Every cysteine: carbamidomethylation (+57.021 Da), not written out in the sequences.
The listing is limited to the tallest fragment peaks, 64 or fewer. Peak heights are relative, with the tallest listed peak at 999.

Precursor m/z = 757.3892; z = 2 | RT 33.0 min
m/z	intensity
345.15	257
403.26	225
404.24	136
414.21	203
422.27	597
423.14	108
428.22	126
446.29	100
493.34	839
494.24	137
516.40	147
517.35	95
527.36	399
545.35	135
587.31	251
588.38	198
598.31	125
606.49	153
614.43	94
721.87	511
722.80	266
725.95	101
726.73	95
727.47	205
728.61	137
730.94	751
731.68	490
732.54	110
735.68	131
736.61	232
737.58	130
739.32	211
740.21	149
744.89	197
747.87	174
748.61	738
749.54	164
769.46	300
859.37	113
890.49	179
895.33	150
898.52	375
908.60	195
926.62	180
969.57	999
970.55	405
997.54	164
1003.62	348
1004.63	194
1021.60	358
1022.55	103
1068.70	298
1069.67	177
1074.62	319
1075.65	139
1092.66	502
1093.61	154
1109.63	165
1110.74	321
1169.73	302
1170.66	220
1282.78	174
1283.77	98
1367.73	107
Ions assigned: 345.15 [b3], 422.27 [y3], 423.14 [y3+i], 428.22 [b4-H2O], 446.29 [b4], 493.34 [y4], 494.24 [y4+i], 527.36 [b5-H2O], 545.35 [b5], 598.31 [b6-H2O], 606.49 [y5], 727.47 [b7-H2O], 748.61 [p-H2O(2+)], 769.46 [y6], 890.49 [b8-H2O], 898.52 [y7], 908.60 [b8], 969.57 [y8], 970.55 [y8+i], 1003.62 [b9-H2O], 1004.63 [b9-H2O+i], 1021.60 [b9], 1022.55 [b9+i], 1068.70 [y9], 1069.67 [y9+i], 1074.62 [b10-H2O], 1075.65 [b10-H2O+i], 1092.66 [b10], 1093.61 [b10+i], 1169.73 [y10], 1170.66 [y10+i], 1282.78 [y11], 1283.77 [y11+i], 1367.73 [b12]
Potential peptides:
1) CALTVAEYLAFQK: high, 99%
Chemical formula: C69H108N16O20S
Theoretical neutral mass: 1512.7647 Da
Precursor error: -0.5 ppm
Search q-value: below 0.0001
Protein: V-type ATP synthase beta chain (atpB, A0AAC9QXH6)
Protein positions: 229-241
Protein's organism: Eubacterium limosum
Observed mass: 1512.764 Da

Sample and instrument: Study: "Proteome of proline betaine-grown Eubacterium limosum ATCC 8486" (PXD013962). Source species: Eubacterium limosum. Conditions of this sample: strain: ATCC 8486; material: cells; medium: defined medium with 50 mM proline betaine; treatment: growth substrate proline betaine. Cleaved with trypsin. Instrument = Orbitrap Fusion. Fragment tolerance: 0.5 m/z.